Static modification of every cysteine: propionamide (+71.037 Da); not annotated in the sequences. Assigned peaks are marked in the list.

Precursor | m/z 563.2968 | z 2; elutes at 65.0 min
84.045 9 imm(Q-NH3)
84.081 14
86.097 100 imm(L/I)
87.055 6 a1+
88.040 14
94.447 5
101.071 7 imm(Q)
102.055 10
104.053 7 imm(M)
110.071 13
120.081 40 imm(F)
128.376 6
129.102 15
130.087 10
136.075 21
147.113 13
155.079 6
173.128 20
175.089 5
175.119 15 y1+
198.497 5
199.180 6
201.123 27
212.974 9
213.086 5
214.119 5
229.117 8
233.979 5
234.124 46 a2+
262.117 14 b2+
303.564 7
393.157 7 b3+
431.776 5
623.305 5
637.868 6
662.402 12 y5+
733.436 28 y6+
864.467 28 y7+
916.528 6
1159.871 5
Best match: NFMAFQVLR [secure]
Modified residues: none | Chemical formula: C52H80N14O12S | Calculated monoisotopic mass: 1124.5801 Da | Error: -0.9 ppm | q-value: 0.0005 | Order taken from the database: N1-F2, F5-L8

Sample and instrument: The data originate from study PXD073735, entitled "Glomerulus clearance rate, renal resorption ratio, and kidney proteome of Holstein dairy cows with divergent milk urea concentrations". The analysed material came from Bos taurus. Conditions of this sample: strain: German Holstein; material: kidney cortex and medulla; medium: total mixed ration, 15% crude protein. For digestion, trypsin was used. Acquired on Q Exactive HF.